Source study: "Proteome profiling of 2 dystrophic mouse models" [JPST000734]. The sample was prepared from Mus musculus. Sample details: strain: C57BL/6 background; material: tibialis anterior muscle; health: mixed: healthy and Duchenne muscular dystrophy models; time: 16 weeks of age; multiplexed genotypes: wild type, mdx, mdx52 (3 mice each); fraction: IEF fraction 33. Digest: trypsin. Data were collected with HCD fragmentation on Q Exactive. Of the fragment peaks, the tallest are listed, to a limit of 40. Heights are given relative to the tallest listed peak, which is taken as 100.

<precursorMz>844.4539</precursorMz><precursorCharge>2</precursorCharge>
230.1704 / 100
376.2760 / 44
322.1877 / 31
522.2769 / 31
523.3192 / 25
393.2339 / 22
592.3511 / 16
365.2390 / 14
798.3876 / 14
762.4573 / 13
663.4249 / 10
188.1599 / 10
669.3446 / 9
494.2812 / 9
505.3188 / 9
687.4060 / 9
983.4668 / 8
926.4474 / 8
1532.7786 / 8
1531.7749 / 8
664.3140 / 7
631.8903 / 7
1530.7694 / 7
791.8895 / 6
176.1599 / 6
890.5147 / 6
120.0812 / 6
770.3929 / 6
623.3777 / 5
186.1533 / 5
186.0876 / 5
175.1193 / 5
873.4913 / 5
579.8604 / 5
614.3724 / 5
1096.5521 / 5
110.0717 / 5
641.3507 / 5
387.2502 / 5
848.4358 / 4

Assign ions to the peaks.
ion	m/z
y1	376.2760
y2	505.3188
y3	592.3511
y5	762.4573
y6	890.5147
b1	393.2339
b2	522.2769
b3	669.3446
b4	798.3876
b5	926.4474
b6	983.4668
b7	1096.5521
y6-17	873.4913
a1	365.2390
a2	494.2812
a3	641.3507
a4	770.3929
int. QG	186.0876
imm F	120.0812
cleaved tag	230.1704

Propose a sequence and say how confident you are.
[TMT6plex]-YEFEQGLSEK[TMT6plex]
Posterior probability: 0.99

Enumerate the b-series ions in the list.
b1, b2, b3, b4, b5, b6 and b7.

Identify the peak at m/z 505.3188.
What appears at m/z 505.3188 is y2, namely the last 2 residues (EK), charge 1+.

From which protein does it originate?
MICOS complex subunit Mic60 (Immt, Q8CAQ8), residues 506 to 515.